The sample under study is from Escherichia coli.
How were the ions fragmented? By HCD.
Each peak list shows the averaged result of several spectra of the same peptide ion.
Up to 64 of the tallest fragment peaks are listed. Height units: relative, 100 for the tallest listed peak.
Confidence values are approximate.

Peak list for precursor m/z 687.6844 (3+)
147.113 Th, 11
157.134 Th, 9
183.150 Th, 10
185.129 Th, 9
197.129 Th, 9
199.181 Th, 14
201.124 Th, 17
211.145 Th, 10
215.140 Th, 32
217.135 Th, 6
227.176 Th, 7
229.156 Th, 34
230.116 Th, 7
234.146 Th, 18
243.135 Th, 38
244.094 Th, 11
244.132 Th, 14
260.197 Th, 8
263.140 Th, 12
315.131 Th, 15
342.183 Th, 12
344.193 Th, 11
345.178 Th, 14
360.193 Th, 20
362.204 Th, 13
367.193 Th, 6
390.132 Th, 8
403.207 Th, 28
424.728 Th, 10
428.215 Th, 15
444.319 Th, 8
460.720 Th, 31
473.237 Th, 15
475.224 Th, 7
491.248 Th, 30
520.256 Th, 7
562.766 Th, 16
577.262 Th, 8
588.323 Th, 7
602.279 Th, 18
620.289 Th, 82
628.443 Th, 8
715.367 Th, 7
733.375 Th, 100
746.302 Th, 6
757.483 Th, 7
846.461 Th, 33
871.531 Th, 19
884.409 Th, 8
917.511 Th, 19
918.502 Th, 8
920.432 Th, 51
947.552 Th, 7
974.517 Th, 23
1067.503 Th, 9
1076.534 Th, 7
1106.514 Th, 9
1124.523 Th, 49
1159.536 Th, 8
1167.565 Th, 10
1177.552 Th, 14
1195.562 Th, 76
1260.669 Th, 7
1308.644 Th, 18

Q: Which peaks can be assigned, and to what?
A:
y1: 147.113
internal AL-CO: 157.134
internal LP-CO: 183.150
internal AL: 185.129
internal LL-CO: 199.181
internal SL: 201.124
internal LP: 211.145
a2: 215.140
internal LL: 227.176
y2: 234.146
b2: 243.135
y3-H2O: 344.193
y3-NH3: 345.178
y3: 362.204
y6++: 367.193
y4-H2O: 473.237
y4: 491.248
y5-H2O: 602.279
y5: 620.289
y6-H2O: 715.367
y6: 733.375
y7: 846.461
y9: 974.517

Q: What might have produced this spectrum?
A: LELPSLQD[+43.9898]FGALLEEQSK, near certain, 99%

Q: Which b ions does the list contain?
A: b2.

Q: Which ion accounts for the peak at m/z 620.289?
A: The ion y5 accounts for m/z 620.289: the last 5 residues (EEQSK), charge 1+.

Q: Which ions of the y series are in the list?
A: y1, y2, y3, y4, y5, y6, y7 and y9.